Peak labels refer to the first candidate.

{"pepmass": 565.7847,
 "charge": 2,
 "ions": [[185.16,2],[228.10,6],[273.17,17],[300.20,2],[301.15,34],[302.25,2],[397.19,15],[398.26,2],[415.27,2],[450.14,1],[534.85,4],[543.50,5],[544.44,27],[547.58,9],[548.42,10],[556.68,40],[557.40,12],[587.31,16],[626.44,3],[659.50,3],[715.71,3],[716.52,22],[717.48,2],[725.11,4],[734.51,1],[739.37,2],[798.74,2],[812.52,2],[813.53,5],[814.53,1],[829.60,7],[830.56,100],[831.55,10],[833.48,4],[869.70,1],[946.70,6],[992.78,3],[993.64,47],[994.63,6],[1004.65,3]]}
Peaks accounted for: y1 = 185.16; y4 = 544.44; y5 = 659.50; y6 = 716.52; y7 = 830.56; y8 = 993.64; b2 = 301.15; b3 = 415.27; b5 = 587.31; b7 = 833.48; b8 = 946.70; y7-18 = 812.52; y7-17 = 813.53; b3-18 = 397.19; a2 = 273.17; precursor-18^2 = 556.68; y7-17 isotope = 814.53; y7 isotope = 831.55; y8 isotope = 994.63
ID: HYNGDFVIR(+10.01)
Est. probability: 99%
Could also be: n/a
Mods: a heavy SILAC label on R9; Formula: C45[13C]6H73N11[15N]4O14; Calculated mass: 1129.5544 Da; Precursor error: +0.4 ppm; Share of listed intensity explained: 81%; Cleavages seen: 7 of 8; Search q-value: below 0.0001; Taxon: Staphylococcus aureus

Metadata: The analysed material came from Staphylococcus aureus subsp. aureus str. Newman. The sample: strain: Newman; material: cells; medium: chemically defined medium without methionine; treatment: methionine addition after methionine deprivation; dose: 10 mM methionine. The digesting enzyme was trypsin. Fragment m/z values are accurate only to about 0.5.